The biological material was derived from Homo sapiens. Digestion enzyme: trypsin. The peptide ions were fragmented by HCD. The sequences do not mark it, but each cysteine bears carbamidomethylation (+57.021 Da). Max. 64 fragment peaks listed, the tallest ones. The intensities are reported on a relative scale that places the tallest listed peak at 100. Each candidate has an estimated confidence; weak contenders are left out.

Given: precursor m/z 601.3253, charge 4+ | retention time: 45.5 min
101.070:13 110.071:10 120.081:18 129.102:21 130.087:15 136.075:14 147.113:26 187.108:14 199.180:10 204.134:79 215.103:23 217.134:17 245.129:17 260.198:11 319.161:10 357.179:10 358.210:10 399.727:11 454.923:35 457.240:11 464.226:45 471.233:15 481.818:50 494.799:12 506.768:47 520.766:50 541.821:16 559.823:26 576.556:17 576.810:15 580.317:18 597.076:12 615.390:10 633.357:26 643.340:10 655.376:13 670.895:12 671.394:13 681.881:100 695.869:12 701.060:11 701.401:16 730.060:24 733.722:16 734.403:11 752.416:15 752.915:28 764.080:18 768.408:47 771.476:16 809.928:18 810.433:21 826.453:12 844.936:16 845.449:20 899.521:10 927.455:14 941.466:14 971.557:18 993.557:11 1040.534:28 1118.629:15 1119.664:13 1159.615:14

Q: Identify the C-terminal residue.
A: Lysine, symbol K.

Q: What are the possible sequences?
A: VDSHFRQGIPFFGQVRLVDGK, 0.99

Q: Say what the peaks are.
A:
| m/z | ion |
|---|---|
| 101.070 | Imm-Q |
| 110.071 | Imm-H |
| 120.081 | Imm-F |
| 129.102 | y1-H2O |
| 130.087 | y1-NH3 |
| 147.113 | y1 |
| 187.108 | a2 |
| 204.134 | y2 |
| 215.103 | b2 |
| 217.134 | PF-CO internal |
| 245.129 | PF internal |
| 319.161 | y3 |
| 358.210 | IPF internal |
| 454.923 | y12 3+ |
| 464.226 | b8 2+ |
| 520.766 | b9 2+ |
| 559.823 | y10 2+ |
| 576.556 | y20 4+ |
| 576.810 | y20 4+ M+1 |
| 597.076 | prec-NH3 4+ |
| 633.357 | y11 2+ |
| 655.376 | y17 3+ |
| 681.881 | y12 2+ |
| 701.060 | y18 3+ |
| 701.401 | y18 3+ M+1 |
| 730.060 | y19 3+ |
| 733.722 | b19 3+ |
| 768.408 | y20 3+ |
| 927.455 | b8 |
| 971.557 | y9 |
| 1040.534 | b9 |
| 1118.629 | y10 |